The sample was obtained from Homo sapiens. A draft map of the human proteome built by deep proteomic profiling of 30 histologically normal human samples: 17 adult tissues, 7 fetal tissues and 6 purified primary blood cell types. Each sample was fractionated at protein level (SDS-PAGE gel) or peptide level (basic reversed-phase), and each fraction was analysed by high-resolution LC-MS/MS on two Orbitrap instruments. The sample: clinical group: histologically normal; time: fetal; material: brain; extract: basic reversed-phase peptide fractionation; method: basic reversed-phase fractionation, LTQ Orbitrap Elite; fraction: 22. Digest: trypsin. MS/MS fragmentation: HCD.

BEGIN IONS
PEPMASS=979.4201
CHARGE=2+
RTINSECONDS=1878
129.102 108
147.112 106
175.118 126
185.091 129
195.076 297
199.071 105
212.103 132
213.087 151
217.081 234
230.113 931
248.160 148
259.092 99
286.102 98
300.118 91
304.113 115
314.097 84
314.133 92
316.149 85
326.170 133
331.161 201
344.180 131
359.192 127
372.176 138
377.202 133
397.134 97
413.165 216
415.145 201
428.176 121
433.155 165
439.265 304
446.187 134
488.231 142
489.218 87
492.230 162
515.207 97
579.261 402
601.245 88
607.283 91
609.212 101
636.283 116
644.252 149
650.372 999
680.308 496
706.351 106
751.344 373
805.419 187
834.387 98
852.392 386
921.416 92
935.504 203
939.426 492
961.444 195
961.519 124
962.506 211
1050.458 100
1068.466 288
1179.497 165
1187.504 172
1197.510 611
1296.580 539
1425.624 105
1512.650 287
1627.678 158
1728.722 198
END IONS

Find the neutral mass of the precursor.
Applying (m/z − 1.00728) × 2 yields 1956.826 Da.

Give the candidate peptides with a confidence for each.
- TQTDSEVQ[+0.9840]ESTATSDETK, probability 99%

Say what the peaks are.
- 147.112: y1 +K
- 248.160: y2 +T
- 377.202: y3 +E
- 492.230: y4 +D
- 579.261: y5 +S
- 680.308: y6 +T
- 751.344: y7 +A
- 852.392: y8 +T
- 939.426: y9 +S
- 1068.466: y10 +E
- 1197.510: y11 +Q[+0.9840]
- 1296.580: y12 +V
- 1425.624: y13 +E
- 1512.650: y14 +S
- 1627.678: y15 +D
- 1728.722: y16 +T
- 230.113: b2 +TQ
- 331.161: b3 +T
- 446.187: b4 +D
- 129.102: y1-H2O
- 359.192: y3-H2O
- 834.387: y8-H2O
- 921.416: y9-H2O
- 1050.458: y10-H2O
- 1179.497: y11-H2O
- 212.103: b2-H2O
- 213.087: b2-NH3
- 314.133: b3-NH3
- 428.176: b4-H2O
- 515.207: b5-H2O
- 644.252: b6-H2O
- 199.071: int. TD-H2O
- 217.081: int. TD
- 259.092: int. Q[+0.9840]E
- 286.102: int. TDS-H2O
- 304.113: int. TDS
- 316.149: int. SEV
- 433.155: int. TDSE

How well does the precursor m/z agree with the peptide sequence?
A theoretical m/z of 979.4215 puts the error at -1.4 ppm.

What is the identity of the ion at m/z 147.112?
The ion observed at m/z 147.112 is y1. It represents the last residue (K), charge 1+.

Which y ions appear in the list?
y1, y2, y3, y4, y5, y6, y7, y8, y9, y10, y11, y12, y13, y14, y15 and y16.

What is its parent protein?
Ankyrin-2 (ANK2, Q01484), residues 2363 to 2380.